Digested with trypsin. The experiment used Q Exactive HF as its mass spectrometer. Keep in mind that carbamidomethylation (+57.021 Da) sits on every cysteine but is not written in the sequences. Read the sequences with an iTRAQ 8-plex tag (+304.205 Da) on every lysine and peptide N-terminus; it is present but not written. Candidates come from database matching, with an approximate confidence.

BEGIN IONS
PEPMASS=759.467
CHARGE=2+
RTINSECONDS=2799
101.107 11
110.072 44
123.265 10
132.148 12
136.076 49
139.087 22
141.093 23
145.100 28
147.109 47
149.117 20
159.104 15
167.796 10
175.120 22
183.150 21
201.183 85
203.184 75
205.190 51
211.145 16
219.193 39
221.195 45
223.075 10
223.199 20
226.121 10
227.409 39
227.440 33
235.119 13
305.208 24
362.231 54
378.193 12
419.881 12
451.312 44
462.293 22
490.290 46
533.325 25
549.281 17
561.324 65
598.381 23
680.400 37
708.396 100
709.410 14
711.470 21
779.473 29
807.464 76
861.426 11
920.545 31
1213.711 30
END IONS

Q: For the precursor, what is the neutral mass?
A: The value is 1516.919 Da, the product of (m/z − 1.00728) and 2.

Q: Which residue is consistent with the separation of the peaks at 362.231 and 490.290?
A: The observed gap, 128.059, agrees with the residue mass of glutamine (Q), 128.059.

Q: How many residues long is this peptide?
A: 8 amino acid residues.

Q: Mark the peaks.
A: 451.312 = y1+; 598.381 = y2+; 711.470 = y3+; 362.231 = b1+; 490.290 = b2+; 561.324 = b3+; 708.396 = b4+; 807.464 = b5+; 920.545 = b6+; 462.293 = a2+; 533.325 = a3+; 680.400 = a4+; 305.208 = intact tag

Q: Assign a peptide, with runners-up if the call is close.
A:
#1 GQAFVIFK [secure]

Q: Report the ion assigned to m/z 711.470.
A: m/z 711.470 is identified as y3+, representing the last 3 residues (IFK), charge 1+.

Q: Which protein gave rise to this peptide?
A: U1 small nuclear ribonucleoprotein A (SNRPA, A0A452G973), residues 53 to 60 (not unique: other genes encoding it, 1).